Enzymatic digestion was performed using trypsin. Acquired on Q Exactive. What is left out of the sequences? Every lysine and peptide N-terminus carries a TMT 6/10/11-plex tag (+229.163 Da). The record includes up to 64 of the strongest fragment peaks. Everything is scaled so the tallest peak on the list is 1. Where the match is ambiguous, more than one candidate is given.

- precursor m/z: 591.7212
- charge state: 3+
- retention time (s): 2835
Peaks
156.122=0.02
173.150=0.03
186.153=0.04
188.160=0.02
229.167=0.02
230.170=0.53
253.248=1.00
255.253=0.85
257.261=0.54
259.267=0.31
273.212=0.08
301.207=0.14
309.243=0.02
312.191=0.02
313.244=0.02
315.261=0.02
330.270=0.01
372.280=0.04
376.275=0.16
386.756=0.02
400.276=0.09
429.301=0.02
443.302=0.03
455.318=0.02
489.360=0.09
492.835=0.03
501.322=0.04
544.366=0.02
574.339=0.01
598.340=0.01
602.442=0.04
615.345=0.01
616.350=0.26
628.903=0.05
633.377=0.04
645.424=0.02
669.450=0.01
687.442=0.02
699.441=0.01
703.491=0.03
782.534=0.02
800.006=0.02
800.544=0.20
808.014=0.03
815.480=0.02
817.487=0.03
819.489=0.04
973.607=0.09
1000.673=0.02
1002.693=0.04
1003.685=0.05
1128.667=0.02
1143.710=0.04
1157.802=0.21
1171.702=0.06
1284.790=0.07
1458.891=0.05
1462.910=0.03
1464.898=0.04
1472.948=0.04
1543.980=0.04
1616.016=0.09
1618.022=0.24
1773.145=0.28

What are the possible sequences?
AVTDKPTLIK 99%

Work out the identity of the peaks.
- intact tag, 230.170
- a1, 273.212
- b1, 301.207
- internal-PTL, 312.191
- a2, 372.280
- y1, 376.275
- b2, 400.276
- y2, 489.360
- b3, 501.322
- internal-TDK, 574.339
- b4-H2O, 598.340
- y3, 602.442
- b4, 616.350
- internal-KPTL, 669.450
- y8 2+, 687.442
- b9 2+, 699.441
- y4, 703.491
- y5-H2O, 782.534
- y5, 800.544
- b5, 973.607
- a7, 1143.710
- y6, 1157.802
- b7, 1171.702
- b8, 1284.790
- y9, 1472.948
- parent, 1773.145